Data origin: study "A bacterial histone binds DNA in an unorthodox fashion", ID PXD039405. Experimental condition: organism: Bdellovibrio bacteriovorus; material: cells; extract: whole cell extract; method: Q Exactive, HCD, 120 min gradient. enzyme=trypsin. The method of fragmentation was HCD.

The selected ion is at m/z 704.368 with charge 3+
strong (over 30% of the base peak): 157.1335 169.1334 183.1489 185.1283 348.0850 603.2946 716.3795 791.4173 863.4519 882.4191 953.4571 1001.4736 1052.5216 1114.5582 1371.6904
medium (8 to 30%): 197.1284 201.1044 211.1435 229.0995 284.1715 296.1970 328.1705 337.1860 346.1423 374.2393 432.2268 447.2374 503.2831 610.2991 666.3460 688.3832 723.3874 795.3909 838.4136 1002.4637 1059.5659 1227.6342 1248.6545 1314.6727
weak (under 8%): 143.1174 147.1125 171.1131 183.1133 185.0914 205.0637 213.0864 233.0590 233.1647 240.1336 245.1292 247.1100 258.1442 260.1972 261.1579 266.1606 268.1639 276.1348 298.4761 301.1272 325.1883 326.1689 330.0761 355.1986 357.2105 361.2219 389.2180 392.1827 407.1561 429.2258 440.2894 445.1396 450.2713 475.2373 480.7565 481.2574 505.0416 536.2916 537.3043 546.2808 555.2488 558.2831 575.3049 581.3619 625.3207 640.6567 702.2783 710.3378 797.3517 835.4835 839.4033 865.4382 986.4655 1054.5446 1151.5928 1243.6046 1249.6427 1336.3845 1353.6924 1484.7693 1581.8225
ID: PMVFAGIFPVVASEYENLK
Conf.: 0.99
Modifications: none; Elemental formula: C100H151N21O27S; Calculated monoisotopic mass: 2110.0809 Da; Share of listed intensity explained: 36%; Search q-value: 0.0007; Protein: Elongation factor 4 (lepA, P60930); Protein positions: 295-313; Species: Bdellovibrio bacteriovorus; Neutral mass: 2110.082 Da; Stretches of unproven order: P1-M2
Peak annotations:
m/z 147.1125: y1
m/z 201.1044: a2
m/z 229.0995: b2
m/z 240.1336: int. VAS-H2O
m/z 258.1442: int. VAS
m/z 260.1972: y2
m/z 276.1348: int. FAG
m/z 296.1970: int. PVV
m/z 328.1705: b3
m/z 357.2105: y3-NH3
m/z 374.2393: y3
m/z 389.2180: int. FAGI
m/z 407.1561: int. YEN
m/z 475.2373: b4
m/z 503.2831: y4
m/z 546.2808: b5
m/z 575.3049: a6
m/z 603.2946: b6
m/z 666.3460: y5
m/z 688.3832: a7
m/z 716.3795: b7
m/z 795.3909: y6
m/z 863.4519: b8
m/z 882.4191: y7
m/z 953.4571: y8
m/z 1052.5216: y9
m/z 1059.5659: b10
m/z 1151.5928: y10
m/z 1248.6545: y11